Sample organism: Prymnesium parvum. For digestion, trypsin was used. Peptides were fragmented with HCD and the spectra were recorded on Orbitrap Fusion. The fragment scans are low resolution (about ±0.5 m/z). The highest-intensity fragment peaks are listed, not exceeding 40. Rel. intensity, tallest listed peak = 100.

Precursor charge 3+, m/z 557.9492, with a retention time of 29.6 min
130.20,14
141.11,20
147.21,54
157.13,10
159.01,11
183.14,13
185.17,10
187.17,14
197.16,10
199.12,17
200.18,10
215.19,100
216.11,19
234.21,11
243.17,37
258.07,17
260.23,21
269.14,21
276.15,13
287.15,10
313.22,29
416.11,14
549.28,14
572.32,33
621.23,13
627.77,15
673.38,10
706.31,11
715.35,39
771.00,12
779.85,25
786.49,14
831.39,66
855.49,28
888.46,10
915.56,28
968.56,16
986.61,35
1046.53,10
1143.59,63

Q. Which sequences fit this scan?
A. LEGTQPSKPLSEEEK
Estimated confidence: 0.99

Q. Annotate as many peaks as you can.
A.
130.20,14 unassigned
141.11,20 unassigned
147.21,54 y1
157.13,10 unassigned
159.01,11 unassigned
183.14,13 unassigned
185.17,10 unassigned
187.17,14 unassigned
197.16,10 unassigned
199.12,17 unassigned
200.18,10 unassigned
215.19,100 a2
216.11,19 unassigned
234.21,11 unassigned
243.17,37 b2
258.07,17 y2-H2O
260.23,21 unassigned
269.14,21 unassigned
276.15,13 y2
287.15,10 unassigned
313.22,29 unassigned
416.11,14 y7^2
549.28,14 unassigned
572.32,33 y10^2
621.23,13 y5
627.77,15 unassigned
673.38,10 unassigned
706.31,11 unassigned
715.35,39 y13^2
771.00,12 y14-H2O^2
779.85,25 y14^2
786.49,14 unassigned
831.39,66 y7
855.49,28 unassigned
888.46,10 unassigned
915.56,28 unassigned
968.56,16 unassigned
986.61,35 unassigned
1046.53,10 y9
1143.59,63 y10

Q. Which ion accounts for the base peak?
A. Peak m/z 215.19 -> a2: the first 2 residues (LE), charge 1+, minus CO.

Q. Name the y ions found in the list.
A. y1, y2, y5, y7, y9, y10, y13 and y14.

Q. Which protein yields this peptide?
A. Uncharacterized protein (AB1Y20_011270, A0AB34IP31), residues 338 to 352.

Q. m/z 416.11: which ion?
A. m/z: 416.11 | Ion: y7^2 | Description: the last 7 residues (PLSEEEK), charge 2+